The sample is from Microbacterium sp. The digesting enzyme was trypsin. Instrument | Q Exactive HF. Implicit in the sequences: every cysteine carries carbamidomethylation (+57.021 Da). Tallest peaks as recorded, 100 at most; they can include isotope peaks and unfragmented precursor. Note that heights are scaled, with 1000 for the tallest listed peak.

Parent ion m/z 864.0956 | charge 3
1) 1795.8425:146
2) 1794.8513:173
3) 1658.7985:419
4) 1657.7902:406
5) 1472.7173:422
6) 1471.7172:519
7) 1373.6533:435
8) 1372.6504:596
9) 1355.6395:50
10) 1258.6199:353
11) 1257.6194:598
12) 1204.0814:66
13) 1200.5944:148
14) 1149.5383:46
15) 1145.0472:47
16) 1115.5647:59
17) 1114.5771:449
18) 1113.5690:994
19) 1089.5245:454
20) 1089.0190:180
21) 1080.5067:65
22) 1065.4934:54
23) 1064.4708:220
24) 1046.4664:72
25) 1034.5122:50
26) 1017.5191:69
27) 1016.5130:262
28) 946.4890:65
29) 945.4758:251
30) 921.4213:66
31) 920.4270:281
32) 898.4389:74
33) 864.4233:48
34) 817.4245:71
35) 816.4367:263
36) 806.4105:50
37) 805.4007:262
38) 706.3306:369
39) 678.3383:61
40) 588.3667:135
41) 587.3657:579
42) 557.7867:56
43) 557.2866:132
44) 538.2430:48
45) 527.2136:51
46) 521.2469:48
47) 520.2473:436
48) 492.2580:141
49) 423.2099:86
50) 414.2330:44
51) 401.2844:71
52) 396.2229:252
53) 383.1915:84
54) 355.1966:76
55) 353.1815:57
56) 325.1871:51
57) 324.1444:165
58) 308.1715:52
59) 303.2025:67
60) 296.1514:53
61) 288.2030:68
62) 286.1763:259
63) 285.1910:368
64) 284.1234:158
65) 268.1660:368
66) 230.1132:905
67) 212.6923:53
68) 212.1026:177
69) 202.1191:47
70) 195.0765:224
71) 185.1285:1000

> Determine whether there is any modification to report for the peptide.
No, there is none to report.

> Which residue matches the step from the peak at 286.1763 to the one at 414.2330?
The match is glutamine (Q): gap 128.0567, residue mass 128.0586.

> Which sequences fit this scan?
1. ALTQPDAVHWVDGSPAENDWLLR | secure

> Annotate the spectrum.
185.1285 is b2; 202.1191 is int(TQ-CO); 212.1026 is int(TQ-H2O); 230.1132 is int(TQ); 268.1660 is b3-H2O; 284.1234 is int(PDA); 286.1763 is b3; 288.2030 is y2; 296.1514 is int(HW-CO); 308.1715 is int(AVH); 324.1444 is int(HW); 383.1915 is int(PDAV); 396.2229 is b4-H2O; 401.2844 is y3; 414.2330 is b4; 423.2099 is int(VHW); 520.2473 is int(PDAVH); 521.2469 is int(PDAVH) M+1; 538.2430 is int(HWVD); 557.2866 is y9^2; 557.7867 is y9^2 M+1; 587.3657 is y4; 588.3667 is y4 M+1; 706.3306 is int(PDAVHW); 816.4367 is y6; 945.4758 is y7; 1016.5130 is y8; 1017.5191 is y8 M+1; 1080.5067 is y19-NH3^2; 1089.0190 is y19^2; 1089.5245 is y19^2 M+1; 1113.5690 is y9; 1114.5771 is y9 M+1; 1200.5944 is y10; 1257.6194 is y11; 1258.6199 is y11 M+1; 1372.6504 is y12; 1373.6533 is y12 M+1; 1471.7172 is y13; 1472.7173 is y13 M+1; 1657.7902 is y14; 1658.7985 is y14 M+1; 1794.8513 is y15; 1795.8425 is y15 M+1